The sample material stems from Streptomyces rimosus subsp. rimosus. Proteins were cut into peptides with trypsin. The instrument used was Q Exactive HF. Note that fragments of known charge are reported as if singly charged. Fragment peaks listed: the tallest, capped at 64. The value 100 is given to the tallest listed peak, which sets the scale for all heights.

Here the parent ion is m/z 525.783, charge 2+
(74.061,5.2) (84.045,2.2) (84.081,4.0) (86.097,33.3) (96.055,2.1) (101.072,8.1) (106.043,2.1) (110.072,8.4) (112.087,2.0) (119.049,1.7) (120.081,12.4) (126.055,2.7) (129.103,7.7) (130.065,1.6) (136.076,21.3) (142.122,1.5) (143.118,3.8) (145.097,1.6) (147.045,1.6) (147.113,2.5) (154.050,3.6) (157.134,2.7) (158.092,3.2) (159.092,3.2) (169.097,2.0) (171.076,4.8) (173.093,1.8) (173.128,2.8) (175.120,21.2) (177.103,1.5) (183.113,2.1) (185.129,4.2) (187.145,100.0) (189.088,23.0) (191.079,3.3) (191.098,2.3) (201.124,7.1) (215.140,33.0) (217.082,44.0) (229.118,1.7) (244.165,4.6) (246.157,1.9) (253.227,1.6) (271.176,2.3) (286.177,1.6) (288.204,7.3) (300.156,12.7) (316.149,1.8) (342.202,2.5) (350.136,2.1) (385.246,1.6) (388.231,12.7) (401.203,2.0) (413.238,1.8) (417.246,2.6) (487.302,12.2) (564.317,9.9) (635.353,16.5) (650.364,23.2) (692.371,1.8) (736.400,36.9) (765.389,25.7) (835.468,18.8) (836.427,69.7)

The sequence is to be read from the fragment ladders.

From precursor m/z 525.783 and charge 2+, the neutral mass comes to 1049.551 Da.

y series, read from the C-terminus, beginning at water plus a proton (19.018):
y1 175.120: +156.102 = R
y2 246.157: +71.037 = A
y4 388.231: +142.074 = a mass that would fit A + A
y5 487.302: +99.071 = V
y6 650.364: +163.062 = Y
y7 765.389: +115.025 = D
y8 836.427: +71.038 = A
End of the y ladder to MH+: 214.13 = a gap that may be L/I + T (this step gives no order)

b ions in order from the N-terminus, measured from a proton (1.007):
b2 215.140: +214.133 = a gap that may be L/I + T (this step gives no order)
b3 286.177: +71.037 = A
b4 401.203: +115.026 = D

The steps fix [214.133]ADYV[142.074]AR, where a mass stands for residues that they leave open.

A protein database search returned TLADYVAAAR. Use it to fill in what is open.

TL weighs 214.132, for the gap of 214.133.
AA weighs 142.074, for the gap of 142.074.
The peptide's calculated mass is 1049.551 Da.

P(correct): 0.99
Matched peaks:
y1 175.120
y2 246.157
y4 388.231
y5 487.302
y6 650.364
y7 765.389
y8 836.427
b2 215.140
b3 286.177
b4 401.203
y1-17 158.092
a1 74.061
a2 187.145
internal-LA-28 157.134
internal-LA 185.129
internal-LAD 300.156
internal-ADY 350.136
imm L/I 86.097
imm R-17 112.087
imm Y 136.076